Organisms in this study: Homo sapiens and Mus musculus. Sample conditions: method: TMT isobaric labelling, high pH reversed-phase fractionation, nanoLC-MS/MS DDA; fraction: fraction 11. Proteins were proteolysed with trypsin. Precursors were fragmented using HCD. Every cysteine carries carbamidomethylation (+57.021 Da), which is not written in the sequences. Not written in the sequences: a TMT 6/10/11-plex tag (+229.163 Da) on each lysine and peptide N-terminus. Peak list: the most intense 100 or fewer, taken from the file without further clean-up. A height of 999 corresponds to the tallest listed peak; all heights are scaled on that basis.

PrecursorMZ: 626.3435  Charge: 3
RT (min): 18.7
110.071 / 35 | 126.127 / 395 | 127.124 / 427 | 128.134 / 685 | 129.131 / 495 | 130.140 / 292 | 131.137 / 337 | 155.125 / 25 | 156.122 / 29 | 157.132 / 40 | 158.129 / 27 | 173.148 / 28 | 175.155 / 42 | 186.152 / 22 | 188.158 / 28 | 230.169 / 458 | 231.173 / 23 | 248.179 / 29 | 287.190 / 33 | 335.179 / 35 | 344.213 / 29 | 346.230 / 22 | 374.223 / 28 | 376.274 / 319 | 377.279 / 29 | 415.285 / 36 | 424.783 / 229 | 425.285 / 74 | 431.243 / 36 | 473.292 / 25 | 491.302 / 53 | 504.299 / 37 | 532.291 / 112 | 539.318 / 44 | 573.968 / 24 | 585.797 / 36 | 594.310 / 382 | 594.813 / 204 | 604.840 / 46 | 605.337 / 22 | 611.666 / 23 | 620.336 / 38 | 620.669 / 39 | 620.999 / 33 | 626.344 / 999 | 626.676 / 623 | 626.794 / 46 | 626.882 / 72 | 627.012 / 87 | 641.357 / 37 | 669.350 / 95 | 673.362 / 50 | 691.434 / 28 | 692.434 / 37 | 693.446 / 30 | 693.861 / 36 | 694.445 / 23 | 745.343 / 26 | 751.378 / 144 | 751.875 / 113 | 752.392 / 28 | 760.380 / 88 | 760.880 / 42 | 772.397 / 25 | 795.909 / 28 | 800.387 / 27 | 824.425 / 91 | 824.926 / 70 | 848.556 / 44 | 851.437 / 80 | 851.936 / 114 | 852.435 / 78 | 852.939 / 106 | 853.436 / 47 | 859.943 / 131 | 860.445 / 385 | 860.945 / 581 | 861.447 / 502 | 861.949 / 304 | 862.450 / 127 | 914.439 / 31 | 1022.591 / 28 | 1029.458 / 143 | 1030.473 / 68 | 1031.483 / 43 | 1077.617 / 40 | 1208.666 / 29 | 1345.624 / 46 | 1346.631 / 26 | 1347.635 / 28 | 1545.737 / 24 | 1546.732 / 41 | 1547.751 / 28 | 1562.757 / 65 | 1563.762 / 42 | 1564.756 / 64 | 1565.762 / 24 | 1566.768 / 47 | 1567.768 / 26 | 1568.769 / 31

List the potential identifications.
1. GSGTHMNDKDK (confidence 99%)

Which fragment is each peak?
376.274 [y1] | 491.302 [y2] | 848.556 [y3] | 424.783 [y3 2+] | 1077.617 [y5] | 539.318 [y5 2+] | 1208.666 [y6] | 604.840 [y6 2+] | 673.362 [y7 2+] | 752.392 [y9 2+] | 795.909 [y10 2+] | 287.190 [b1] | 374.223 [b2] | 431.243 [b3] | 532.291 [b4] | 669.350 [b5] | 335.179 [b5 2+] | 800.387 [b6] | 914.439 [b7] | 1029.458 [b8] | 693.861 [b9 2+] | 751.378 [b10 2+] | 473.292 [y2-H2O] | 346.230 [a2] | 504.299 [a4] | 641.357 [a5] | 772.397 [a6] | 620.336 [p-H2O 3+] | 626.344 [p 3+] | 110.071 [imm H] | 230.169 [tag ion] | 126.127 [reporter] | 127.124 [reporter] | 128.134 [reporter] | 129.131 [reporter] | 130.140 [reporter] | 131.137 [reporter] | 231.173 [tag ion 13C] | 377.279 [y1 13C] | 425.285 [y3 2+ 13C] | 605.337 [y6 2+ 13C] | 620.669 [p-H2O 3+ 13C] | 620.999 [p-H2O 3+ 13C2] | 626.676 [p 3+ 13C] | 627.012 [p 3+ 13C2] | 751.875 [b10 2+ 13C]

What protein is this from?
Basigin (Bsg, P18572, Mus musculus), residues 371 to 381.